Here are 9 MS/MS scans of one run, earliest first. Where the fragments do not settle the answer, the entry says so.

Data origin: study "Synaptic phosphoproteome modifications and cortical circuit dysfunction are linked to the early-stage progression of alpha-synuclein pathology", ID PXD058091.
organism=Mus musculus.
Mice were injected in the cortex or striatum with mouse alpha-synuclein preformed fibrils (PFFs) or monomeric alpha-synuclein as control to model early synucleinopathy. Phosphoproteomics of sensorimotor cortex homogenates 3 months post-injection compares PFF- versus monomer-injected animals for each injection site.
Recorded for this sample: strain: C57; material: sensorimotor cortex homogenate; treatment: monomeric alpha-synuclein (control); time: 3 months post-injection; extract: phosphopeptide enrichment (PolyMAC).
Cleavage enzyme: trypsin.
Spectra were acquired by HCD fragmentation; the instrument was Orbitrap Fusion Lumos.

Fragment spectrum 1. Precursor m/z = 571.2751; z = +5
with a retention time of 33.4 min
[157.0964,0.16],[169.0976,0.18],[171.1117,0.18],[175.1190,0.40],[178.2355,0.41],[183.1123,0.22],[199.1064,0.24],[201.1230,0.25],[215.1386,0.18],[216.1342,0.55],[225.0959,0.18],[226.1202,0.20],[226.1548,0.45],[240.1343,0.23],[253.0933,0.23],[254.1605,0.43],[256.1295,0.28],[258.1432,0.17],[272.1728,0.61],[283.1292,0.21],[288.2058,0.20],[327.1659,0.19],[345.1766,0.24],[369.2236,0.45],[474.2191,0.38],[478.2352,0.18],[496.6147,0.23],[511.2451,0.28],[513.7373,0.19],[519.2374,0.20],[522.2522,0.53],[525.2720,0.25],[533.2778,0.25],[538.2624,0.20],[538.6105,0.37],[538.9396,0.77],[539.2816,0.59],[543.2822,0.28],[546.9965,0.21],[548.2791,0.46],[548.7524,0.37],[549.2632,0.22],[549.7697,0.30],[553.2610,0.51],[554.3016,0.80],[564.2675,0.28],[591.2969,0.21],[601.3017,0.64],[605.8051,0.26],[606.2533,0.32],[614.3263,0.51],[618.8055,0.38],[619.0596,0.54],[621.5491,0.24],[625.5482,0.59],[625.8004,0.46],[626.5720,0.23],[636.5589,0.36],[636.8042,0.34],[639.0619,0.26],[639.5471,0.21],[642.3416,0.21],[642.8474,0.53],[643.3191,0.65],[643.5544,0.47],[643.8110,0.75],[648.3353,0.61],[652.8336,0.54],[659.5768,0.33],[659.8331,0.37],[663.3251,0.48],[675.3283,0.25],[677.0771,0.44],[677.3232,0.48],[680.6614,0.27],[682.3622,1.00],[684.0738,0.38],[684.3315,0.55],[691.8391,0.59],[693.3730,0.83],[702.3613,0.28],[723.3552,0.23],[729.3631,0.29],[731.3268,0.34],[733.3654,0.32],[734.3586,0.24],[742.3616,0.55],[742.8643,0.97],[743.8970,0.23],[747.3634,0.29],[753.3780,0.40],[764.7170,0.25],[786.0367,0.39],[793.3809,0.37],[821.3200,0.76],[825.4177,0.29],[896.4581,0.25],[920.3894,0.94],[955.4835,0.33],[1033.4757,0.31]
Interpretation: no reliable match

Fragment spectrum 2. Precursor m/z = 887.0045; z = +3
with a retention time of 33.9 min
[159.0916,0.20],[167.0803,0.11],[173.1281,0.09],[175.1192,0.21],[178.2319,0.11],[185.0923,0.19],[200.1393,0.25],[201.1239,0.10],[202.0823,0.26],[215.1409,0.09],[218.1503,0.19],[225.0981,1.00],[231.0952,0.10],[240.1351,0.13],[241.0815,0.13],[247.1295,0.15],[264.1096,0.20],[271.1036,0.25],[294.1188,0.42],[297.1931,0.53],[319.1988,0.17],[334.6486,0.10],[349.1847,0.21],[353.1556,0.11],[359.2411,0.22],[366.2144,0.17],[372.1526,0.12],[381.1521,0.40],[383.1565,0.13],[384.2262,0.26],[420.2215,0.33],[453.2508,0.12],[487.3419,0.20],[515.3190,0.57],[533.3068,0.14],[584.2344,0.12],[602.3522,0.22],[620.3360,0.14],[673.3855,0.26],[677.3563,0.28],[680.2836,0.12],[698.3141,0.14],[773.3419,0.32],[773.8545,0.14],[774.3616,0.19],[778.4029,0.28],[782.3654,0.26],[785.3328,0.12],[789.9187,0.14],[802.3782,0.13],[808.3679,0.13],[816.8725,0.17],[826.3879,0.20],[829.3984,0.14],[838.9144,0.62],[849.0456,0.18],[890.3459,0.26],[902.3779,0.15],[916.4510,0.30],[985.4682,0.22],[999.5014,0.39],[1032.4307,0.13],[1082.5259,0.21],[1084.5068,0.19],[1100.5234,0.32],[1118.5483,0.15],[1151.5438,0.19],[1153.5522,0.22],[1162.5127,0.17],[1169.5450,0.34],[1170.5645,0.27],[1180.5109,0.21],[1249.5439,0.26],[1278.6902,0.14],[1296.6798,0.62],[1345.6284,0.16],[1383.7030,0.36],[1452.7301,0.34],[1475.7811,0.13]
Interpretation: SNS(ph)TET(ph)LSPAKS(ph)PSS(ph)STGSIASSR, speculative; else SNS(ph)TET(ph)LS(ph)PAKSPSS(ph)STGSIASSR, speculative; else SNST(ph)ET(ph)LSPAKS(ph)PSS(ph)STGSIASSR, speculative; else SNST(ph)ET(ph)LS(ph)PAKSPSS(ph)STGSIASSR, speculative
Explained peaks, assuming the first:
y1 175.1192
b2 202.0823
b3-H3PO4 271.1036
y3 349.1847
b4-H3PO4 372.1526
y4 420.2215
y5 533.3068
y6 620.3360
y7 677.3563
y8 778.4029
y10 1032.4307
y12-H3PO4 1118.5483

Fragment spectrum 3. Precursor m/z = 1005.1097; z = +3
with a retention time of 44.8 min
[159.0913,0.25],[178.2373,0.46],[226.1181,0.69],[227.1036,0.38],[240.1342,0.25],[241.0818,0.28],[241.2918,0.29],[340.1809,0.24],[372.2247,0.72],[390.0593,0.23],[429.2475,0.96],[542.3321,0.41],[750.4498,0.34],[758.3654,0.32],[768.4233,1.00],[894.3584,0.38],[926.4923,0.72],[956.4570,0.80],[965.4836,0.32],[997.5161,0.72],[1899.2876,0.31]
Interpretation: S(ph)KDKWSTDQEDGSDQDLAGTPELGPQK as its M+1 isotope, speculative; else SKDKWSTDQEDGS(ph)DQDLAGTPELGPQK as its M+1 isotope, speculative; else SKDKWS(ph)TDQEDGSDQDLAGTPELGPQK as its M+1 isotope, speculative; else SKDKWST(ph)DQEDGSDQDLAGTPELGPQK as its M+1 isotope, speculative
Explained peaks, assuming the first:
immonium W 159.0913
int(PQ) 226.1181
int(PE) 227.1036
y3 372.2247
y4 429.2475
y5 542.3321
y7 768.4233
b15^2+ 894.3584
y9 926.4923
y10 997.5161

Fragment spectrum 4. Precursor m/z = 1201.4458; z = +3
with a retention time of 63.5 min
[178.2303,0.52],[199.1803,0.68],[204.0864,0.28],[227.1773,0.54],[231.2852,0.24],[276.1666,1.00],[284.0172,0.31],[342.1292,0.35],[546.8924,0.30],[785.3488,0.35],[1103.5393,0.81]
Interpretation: none found

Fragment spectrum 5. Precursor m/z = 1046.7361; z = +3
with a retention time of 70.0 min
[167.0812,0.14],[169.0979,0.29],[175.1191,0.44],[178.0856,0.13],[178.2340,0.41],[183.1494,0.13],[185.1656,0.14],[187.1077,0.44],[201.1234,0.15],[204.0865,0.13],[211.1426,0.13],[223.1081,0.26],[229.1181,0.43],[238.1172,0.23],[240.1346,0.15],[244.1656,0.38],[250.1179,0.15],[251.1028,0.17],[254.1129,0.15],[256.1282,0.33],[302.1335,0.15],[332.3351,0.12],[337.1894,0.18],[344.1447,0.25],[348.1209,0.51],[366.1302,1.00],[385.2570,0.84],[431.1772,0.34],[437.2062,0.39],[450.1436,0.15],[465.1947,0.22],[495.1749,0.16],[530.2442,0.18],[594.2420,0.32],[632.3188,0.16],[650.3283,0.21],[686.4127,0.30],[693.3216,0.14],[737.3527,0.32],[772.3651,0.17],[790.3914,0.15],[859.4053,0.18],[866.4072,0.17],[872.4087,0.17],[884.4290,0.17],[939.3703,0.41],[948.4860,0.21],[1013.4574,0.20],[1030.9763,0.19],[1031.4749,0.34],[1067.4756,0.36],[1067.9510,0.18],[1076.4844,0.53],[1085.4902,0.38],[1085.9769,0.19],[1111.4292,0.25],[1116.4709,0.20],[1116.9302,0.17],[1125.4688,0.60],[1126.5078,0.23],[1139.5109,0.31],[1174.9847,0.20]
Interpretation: YSDVEVPASVTGHS(ph)FAS(ph)DGDS(ph)GTC(cam)SPLR, speculative; else YSDVEVPAS(ph)VTGHSFAS(ph)DGDS(ph)GTC(cam)SPLR, speculative; else YSDVEVPASVTGHSFAS(ph)DGDS(ph)GT(ph)C(cam)SPLR, speculative; else YSDVEVPASVT(ph)GHSFAS(ph)DGDS(ph)GTC(cam)SPLR, speculative
Explained peaks, assuming the first:
y1 175.1191
a2 223.1081
int(PAS-H2O) 238.1172
b2 251.1028
int(PAS) 256.1282
int(SDV) 302.1335
int(DVE) 344.1447
b3-H2O 348.1209
b3 366.1302
y3 385.2570
int(SDVE) 431.1772
a4 437.2062
b4 465.1947
b5 594.2420
y5 632.3188
y7 790.3914
y8-H3PO4 859.4053
y8-H2O 939.3703
y10-H2O 1111.4292

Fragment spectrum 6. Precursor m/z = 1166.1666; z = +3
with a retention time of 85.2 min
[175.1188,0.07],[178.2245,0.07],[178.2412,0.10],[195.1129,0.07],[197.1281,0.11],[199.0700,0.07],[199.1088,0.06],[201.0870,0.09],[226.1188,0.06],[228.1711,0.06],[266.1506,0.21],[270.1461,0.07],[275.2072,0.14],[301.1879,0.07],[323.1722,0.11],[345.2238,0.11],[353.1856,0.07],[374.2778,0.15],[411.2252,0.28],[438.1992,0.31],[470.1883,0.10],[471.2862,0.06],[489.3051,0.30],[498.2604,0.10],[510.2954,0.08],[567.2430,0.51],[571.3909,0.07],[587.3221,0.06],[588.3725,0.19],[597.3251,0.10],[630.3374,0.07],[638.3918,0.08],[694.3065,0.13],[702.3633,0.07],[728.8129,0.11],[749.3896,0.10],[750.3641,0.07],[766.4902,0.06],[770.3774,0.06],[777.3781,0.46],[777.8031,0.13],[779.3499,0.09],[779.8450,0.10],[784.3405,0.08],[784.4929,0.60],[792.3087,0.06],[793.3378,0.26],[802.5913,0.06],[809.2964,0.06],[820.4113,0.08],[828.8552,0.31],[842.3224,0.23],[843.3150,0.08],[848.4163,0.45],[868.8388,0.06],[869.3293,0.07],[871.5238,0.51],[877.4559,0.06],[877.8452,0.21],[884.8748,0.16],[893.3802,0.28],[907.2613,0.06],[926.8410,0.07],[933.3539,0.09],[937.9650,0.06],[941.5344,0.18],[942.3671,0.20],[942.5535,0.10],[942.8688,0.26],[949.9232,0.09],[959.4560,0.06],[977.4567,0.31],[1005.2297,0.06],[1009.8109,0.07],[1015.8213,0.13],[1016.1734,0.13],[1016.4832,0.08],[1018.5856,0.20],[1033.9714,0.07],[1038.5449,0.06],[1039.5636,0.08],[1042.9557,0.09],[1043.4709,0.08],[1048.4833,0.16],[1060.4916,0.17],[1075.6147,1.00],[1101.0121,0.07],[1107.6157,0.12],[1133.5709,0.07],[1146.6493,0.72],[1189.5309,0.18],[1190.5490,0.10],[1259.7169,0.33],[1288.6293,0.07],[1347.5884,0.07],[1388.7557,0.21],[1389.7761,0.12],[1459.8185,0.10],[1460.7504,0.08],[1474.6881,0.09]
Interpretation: SAPPAGDEPLAET(ph)ES(ph)ES(ph)EAELAGFSPVVDVKK, tentative; else S(ph)APPAGDEPLAETES(ph)ES(ph)EAELAGFSPVVDVKK, speculative
Explained peaks, assuming the first:
int(PAG) 226.1188
int(APP) 266.1506
y2 275.2072
int(PPAG) 323.1722
b4 353.1856
y3 374.2778
int(EPLA) 411.2252
int(PPAGD) 438.1992
int(PAGDE) 470.1883
y4-H2O 471.2862
y4 489.3051
int(PVVDV) 510.2954
int(PPAGDE) 567.2430
y5 588.3725
int(PVVDVK) 638.3918
y7-H2O 766.4902
y7 784.4929
y8 871.5238
y18-H3PO4^2+ 977.4567
y9 1018.5856
y10 1075.6147
y11 1146.6493
y12 1259.7169
b14-H3PO4 1347.5884
y14 1459.8185

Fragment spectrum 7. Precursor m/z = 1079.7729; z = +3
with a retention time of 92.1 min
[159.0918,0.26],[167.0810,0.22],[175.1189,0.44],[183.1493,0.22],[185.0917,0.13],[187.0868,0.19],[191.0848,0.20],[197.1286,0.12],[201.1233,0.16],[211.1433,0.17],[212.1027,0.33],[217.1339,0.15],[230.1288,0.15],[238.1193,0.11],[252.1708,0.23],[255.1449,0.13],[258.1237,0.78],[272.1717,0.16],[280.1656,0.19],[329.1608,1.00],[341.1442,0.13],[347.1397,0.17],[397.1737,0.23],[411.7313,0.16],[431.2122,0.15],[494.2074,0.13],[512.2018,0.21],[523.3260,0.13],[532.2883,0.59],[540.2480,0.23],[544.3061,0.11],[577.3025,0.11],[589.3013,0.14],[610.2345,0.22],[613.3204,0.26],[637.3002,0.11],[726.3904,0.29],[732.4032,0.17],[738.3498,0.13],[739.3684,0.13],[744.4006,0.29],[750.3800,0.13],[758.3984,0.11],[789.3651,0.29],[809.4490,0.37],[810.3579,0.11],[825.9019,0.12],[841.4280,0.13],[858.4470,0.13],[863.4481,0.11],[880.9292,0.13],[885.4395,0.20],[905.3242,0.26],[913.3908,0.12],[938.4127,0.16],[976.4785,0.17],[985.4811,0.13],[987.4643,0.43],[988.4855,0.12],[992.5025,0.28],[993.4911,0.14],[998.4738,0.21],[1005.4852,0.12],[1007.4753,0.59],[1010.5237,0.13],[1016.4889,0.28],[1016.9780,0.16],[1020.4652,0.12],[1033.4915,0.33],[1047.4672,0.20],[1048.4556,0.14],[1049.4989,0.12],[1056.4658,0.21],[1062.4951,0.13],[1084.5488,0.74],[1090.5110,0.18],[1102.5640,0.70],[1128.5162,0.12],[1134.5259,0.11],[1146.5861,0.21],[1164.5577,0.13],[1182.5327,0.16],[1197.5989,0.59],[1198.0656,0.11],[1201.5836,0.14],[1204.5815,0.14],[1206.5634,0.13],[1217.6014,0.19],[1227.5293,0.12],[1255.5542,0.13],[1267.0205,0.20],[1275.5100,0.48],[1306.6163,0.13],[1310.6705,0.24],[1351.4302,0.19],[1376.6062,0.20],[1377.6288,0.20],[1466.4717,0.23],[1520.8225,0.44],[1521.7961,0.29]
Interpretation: AWALFPPSDDYDDT(ph)DDDDPFNPQESKR as its M+1 isotope, tentative; else AWALFPPS(ph)DDYDDTDDDDPFNPQESKR as its M+1 isotope, speculative
Explained peaks, assuming the first:
immonium W 159.0918
y1 175.1189
a2 230.1288
b2 258.1237
b3 329.1608
int(PPSD) 397.1737
int(PPSDD) 512.2018
y6-H2O 726.3904
y6 744.4006
y7 858.4470
b9 985.4811
y8-NH3 988.4855
y9-H2O 1084.5488
y9 1102.5640
y10 1217.6014
y22-H3PO4^2+ 1275.5100

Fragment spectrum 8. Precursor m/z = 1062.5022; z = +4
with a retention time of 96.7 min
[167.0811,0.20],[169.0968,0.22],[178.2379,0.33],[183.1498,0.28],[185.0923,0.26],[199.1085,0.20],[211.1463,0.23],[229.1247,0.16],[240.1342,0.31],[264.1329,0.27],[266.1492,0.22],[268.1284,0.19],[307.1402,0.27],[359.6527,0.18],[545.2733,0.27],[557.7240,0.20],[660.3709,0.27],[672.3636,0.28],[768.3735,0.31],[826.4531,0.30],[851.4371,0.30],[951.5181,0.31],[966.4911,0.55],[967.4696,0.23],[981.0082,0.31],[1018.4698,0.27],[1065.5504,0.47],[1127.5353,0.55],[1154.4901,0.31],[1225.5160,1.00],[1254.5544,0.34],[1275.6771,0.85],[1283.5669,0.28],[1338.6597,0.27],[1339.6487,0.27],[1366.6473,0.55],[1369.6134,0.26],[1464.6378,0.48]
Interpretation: SLLRSDS(ph)DEAAPAAPSPPPSPLAPS(ph)PSTNPLVDVELESFK as its M+1 isotope, speculative; else SLLRSDS(ph)DEAAPAAPSPPPS(ph)PLAPSPSTNPLVDVELESFK as its M+1 isotope, speculative; else SLLRSDS(ph)DEAAPAAPS(ph)PPPSPLAPSPSTNPLVDVELESFK as its M+1 isotope, speculative; else SLLRSDS(ph)DEAAPAAPS(ph)PPPSPLAPSPSTN(deam)PLVDVELESFK, speculative
Explained peaks, assuming the first:
int(PS-H2O) 167.0811
int(AP) 169.0968
int(PL-CO) 183.1498
int(PS) 185.0923
int(PL) 211.1463
int(AAP) 240.1342
b6 672.3636
y7 851.4371
y8 966.4911
y9 1065.5504
b11-H3PO4 1127.5353
b10 1154.4901
b11 1225.5160
y11 1275.6771
b14-H3PO4 1366.6473
b27-H2O^2+ 1369.6134
b14 1464.6378

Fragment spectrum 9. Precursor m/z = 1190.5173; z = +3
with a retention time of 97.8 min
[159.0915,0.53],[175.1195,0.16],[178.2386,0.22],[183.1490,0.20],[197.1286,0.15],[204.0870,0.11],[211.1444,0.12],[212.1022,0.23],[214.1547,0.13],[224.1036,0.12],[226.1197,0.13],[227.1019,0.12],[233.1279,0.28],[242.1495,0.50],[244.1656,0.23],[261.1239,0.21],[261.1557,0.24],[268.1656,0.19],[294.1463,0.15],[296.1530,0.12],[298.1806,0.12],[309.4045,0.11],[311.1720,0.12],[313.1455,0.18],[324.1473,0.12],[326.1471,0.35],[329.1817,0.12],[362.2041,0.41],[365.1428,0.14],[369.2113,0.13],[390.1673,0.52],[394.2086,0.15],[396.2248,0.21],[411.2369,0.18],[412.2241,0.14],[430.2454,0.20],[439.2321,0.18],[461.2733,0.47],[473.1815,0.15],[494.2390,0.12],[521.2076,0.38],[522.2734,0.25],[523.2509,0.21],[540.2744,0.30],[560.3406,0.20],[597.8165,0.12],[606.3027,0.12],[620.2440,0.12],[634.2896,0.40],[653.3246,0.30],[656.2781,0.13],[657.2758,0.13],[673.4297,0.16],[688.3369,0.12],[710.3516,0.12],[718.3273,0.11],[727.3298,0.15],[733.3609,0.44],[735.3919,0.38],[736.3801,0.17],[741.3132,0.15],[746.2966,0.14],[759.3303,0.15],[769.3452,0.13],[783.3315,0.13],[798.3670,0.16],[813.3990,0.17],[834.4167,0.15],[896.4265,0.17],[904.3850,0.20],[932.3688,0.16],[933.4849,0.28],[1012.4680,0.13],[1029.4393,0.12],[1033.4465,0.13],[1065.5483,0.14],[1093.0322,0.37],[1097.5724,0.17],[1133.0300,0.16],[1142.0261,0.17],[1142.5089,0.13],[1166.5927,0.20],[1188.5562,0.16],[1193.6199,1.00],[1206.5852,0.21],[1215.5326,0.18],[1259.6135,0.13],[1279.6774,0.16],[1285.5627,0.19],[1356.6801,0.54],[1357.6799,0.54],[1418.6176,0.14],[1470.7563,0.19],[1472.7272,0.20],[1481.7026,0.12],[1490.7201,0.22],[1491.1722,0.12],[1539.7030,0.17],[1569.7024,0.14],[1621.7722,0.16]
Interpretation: LQSTEFS(ph)PS(ph)GSEAGS(ph)PGLQIYPYEMLVVTNK, speculative; else LQST(ph)EFS(ph)PSGSEAGS(ph)PGLQIYPYEMLVVTNK, speculative; else LQSTEFS(ph)PSGS(ph)EAGS(ph)PGLQIYPYEMLVVTNK, speculative; else LQS(ph)TEFS(ph)PSGSEAGS(ph)PGLQIYPYEMLVVTNK, speculative
Explained peaks, assuming the first:
a2 214.1547
b2 242.1495
y2 261.1557
int(PGL) 268.1656
b3-H2O 311.1720
b3 329.1817
y3 362.2041
int(PYE) 390.1673
int(PGLQ) 396.2248
b4-H2O 412.2241
y4 461.2733
int(PYEM) 521.2076
y9-NH3^2+ 540.2744
y5 560.3406
int(PYEML) 634.2896
y6 673.4297
b6-H2O 688.3369
int(PYEMLV) 733.3609
y12^2+ 735.3919
y21^2+ 1188.5562
y10 1193.6199
y11 1356.6801
y11 isotope 1357.6799